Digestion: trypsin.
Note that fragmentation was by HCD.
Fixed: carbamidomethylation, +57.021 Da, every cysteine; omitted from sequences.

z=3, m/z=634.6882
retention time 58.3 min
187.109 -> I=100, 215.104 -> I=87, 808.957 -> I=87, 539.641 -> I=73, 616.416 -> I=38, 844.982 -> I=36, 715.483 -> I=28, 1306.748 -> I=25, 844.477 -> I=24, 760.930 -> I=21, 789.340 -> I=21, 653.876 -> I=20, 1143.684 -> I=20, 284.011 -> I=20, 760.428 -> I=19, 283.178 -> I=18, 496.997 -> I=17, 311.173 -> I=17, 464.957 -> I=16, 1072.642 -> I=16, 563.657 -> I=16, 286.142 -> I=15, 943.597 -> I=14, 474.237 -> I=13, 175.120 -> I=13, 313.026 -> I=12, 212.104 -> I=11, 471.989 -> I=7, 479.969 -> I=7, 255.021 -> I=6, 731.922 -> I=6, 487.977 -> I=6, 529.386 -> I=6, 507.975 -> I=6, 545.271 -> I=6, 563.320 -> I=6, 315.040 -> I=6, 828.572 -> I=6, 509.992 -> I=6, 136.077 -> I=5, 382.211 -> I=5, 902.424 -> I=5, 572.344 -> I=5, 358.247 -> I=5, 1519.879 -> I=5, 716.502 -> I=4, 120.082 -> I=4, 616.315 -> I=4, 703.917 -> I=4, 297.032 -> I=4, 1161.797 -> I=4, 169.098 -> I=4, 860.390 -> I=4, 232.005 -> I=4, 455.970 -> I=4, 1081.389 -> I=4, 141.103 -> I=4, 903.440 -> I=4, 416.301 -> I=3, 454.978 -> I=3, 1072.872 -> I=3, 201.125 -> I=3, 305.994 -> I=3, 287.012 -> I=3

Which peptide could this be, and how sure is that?
DVAPGGVYAEDIVSIIKR (firm, 99%)

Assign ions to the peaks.
187.109 -> a2, 215.104 -> b2, 808.957 -> y15²⁺, 539.641 -> y15³⁺, 616.416 -> y5, 844.982 -> y16²⁺ iso1, 715.483 -> y6, 1306.748 -> y11, 844.477 -> y16²⁺, 760.930 -> y14²⁺ iso1, 653.876 -> y11²⁺, 1143.684 -> y10, 760.428 -> y14²⁺, 311.173 -> int. PGGV, 1072.642 -> y9, 286.142 -> b3, 943.597 -> y8, 474.237 -> int. PGGVY, 175.120 -> y1, 212.104 -> int. PGG, 731.922 -> y13²⁺, 529.386 -> y4, 545.271 -> int. PGGVYA, 563.320 -> y16³⁺, 828.572 -> y7, 136.077 -> imm. Y, 572.344 -> y10²⁺, 358.247 -> y6²⁺, 169.098 -> int. AP, 141.103 -> int. AP-CO, 416.301 -> y3, 201.125 -> int. SI